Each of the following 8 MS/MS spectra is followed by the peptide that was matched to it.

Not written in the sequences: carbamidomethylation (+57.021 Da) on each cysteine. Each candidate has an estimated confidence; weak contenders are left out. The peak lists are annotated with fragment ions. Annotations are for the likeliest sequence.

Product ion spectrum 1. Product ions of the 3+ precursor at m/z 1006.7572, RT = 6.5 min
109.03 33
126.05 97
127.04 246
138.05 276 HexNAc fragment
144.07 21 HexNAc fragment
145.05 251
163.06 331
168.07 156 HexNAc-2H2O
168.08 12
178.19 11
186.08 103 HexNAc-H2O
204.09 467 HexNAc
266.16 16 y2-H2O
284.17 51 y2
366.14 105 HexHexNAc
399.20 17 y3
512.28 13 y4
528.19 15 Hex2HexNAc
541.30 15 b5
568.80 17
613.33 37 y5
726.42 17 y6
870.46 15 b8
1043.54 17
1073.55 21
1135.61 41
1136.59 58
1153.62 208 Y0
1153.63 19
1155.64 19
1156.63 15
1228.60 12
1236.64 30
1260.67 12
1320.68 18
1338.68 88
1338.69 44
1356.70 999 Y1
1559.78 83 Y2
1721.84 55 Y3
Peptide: EAIN[Glycan:HexNAc2Hex9]ITLDHK
Posterior probability: 90%
Theoretical neutral mass: 3017.2480 Da | Cleavages seen: 5 of 9

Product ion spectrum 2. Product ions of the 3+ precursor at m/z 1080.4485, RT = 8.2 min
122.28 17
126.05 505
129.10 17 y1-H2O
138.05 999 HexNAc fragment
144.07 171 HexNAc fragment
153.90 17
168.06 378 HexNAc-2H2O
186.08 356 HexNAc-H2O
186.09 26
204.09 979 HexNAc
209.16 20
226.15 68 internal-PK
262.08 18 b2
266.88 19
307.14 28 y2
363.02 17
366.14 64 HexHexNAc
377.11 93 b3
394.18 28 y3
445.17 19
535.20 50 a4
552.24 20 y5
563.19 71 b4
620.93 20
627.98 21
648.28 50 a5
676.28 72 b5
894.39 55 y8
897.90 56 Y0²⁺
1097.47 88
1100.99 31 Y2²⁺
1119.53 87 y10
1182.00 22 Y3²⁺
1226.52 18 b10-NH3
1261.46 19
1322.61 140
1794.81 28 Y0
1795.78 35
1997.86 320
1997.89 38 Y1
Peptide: TCDWLPKPNMSASCK, glycosylated (about 1445 Da of glycan, composition uncertain)
Posterior probability: 90%

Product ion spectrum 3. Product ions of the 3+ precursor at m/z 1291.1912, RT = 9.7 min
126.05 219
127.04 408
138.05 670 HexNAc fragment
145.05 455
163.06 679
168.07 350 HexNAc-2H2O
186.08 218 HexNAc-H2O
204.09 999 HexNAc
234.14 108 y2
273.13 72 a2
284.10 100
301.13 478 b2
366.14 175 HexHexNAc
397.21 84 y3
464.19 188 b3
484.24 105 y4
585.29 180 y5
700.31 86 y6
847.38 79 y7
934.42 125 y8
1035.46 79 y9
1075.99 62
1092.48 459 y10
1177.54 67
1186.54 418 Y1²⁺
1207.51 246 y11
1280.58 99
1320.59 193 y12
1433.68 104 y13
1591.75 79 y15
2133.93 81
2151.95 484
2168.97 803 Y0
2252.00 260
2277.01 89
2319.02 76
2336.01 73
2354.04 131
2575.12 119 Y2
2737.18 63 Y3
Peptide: YHYN[Glycan:HexNAc2Hex8]GTLLDGTSFDTSYSK
Posterior probability: 90%
Theoretical neutral mass: 3870.5512 Da | Cleavages seen: 15 of 18

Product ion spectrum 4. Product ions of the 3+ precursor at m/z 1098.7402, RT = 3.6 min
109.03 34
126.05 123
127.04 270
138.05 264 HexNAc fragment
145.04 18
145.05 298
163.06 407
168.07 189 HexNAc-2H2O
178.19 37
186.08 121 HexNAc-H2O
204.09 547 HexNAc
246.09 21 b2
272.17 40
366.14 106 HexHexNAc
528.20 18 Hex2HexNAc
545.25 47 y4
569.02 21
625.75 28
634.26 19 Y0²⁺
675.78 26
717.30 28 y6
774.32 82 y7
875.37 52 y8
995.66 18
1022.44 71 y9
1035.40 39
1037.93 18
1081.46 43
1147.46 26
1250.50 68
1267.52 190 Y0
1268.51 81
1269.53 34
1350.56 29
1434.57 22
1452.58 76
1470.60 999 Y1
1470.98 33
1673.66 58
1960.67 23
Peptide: MN[Glycan:HexNAc2Hex10]FTGGDTCHK
Posterior probability: 90%
Theoretical neutral mass: 3293.1991 Da | Cleavages seen: 5 of 10

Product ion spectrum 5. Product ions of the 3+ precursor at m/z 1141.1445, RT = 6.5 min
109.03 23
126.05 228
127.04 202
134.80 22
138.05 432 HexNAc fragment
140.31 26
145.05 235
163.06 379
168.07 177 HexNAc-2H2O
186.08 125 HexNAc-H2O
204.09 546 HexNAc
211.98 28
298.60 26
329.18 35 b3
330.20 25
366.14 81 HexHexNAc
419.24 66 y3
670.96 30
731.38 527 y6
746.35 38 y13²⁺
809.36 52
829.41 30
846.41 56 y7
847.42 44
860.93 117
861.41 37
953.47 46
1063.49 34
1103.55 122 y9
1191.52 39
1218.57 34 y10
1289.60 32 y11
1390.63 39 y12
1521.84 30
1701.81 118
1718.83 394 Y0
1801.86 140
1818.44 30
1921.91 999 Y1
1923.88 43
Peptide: IN[Glycan:HexNAc2Hex8]TTADEKDPTNPFR
Posterior probability: 90%
Theoretical neutral mass: 3420.4085 Da | Cleavages seen: 8 of 14

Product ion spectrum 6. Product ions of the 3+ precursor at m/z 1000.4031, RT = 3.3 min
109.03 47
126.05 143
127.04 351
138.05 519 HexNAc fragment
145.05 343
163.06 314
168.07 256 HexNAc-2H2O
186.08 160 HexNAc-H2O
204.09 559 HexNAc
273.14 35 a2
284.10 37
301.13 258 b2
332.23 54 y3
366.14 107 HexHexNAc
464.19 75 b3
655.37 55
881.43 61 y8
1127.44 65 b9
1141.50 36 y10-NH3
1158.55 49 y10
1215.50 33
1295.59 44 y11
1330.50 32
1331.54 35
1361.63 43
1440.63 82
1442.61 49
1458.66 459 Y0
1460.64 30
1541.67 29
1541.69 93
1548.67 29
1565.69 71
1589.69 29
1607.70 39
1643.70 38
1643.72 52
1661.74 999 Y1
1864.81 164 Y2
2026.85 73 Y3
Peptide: YHYN[Glycan:HexNAc2Hex7]GTFEDGKK
Posterior probability: 90%
Theoretical neutral mass: 2998.1861 Da | Cleavages seen: 5 of 11

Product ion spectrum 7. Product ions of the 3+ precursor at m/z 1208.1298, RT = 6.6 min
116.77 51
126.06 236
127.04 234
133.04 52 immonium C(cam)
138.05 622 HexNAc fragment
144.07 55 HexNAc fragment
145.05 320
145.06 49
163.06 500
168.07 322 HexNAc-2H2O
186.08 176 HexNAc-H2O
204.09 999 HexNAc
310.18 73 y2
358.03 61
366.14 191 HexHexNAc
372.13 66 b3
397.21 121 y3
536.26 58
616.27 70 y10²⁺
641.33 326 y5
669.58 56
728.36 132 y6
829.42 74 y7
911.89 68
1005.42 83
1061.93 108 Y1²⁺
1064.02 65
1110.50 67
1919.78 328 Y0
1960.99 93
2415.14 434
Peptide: NPCTSEQN[Glycan:HexNAc2Hex8]CTSPFSYK
Posterior probability: 90%
Theoretical neutral mass: 3621.3639 Da | Cleavages seen: 7 of 15

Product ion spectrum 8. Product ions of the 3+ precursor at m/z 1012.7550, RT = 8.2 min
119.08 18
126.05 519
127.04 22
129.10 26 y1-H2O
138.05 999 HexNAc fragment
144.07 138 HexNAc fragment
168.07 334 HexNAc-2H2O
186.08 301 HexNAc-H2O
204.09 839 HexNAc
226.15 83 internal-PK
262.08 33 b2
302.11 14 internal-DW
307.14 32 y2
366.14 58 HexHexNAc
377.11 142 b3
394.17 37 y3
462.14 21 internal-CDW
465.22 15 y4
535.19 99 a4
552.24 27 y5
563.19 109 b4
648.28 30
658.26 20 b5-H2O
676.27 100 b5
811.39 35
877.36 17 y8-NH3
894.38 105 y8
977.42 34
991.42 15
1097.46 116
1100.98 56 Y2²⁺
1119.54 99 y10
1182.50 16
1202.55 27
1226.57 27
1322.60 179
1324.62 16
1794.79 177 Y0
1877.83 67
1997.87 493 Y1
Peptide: TCDWLPKPNMSASCK with an N-glycan of about 1241 Da, composition not settled
Posterior probability: 90%

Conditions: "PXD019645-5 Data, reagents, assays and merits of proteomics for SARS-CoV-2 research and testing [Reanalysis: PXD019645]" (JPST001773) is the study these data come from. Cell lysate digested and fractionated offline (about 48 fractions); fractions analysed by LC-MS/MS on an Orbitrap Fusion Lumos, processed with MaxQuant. The peptides come from proteins digested with trypsin. Instrument | Orbitrap Fusion Lumos.